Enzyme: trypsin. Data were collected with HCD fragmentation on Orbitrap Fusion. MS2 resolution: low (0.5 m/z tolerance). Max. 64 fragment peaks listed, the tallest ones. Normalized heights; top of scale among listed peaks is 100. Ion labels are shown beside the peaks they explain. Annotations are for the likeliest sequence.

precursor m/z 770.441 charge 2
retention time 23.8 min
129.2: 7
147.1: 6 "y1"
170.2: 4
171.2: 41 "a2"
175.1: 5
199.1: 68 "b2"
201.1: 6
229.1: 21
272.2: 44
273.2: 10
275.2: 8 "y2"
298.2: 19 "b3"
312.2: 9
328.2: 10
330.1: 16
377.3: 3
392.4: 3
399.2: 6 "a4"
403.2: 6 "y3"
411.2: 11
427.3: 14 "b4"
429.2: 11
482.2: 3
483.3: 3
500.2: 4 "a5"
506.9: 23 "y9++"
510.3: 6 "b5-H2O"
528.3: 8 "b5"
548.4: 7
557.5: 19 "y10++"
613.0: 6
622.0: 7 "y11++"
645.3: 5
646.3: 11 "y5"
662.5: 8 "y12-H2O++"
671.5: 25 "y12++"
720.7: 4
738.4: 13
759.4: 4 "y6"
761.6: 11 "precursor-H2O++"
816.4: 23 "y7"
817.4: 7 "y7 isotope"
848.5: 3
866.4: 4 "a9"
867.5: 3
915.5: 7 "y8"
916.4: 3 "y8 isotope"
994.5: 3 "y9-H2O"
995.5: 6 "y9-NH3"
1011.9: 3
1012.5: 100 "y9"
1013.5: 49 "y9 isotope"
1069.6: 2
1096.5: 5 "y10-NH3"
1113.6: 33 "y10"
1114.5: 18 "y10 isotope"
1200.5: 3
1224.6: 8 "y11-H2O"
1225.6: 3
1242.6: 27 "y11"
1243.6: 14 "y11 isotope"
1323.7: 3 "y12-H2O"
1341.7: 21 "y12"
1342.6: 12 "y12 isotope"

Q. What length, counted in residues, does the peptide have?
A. The peptide has 14 residues.

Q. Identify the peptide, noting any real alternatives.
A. VVVETPVGLNEKQK, 0.99

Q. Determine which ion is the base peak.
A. The ion observed at m/z 1012.5 is y9. It represents the last 9 residues (PVGLNEKQK), charge 1+.

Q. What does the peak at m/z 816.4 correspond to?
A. m/z 816.4: y7, the last 7 residues (GLNEKQK), charge 1+.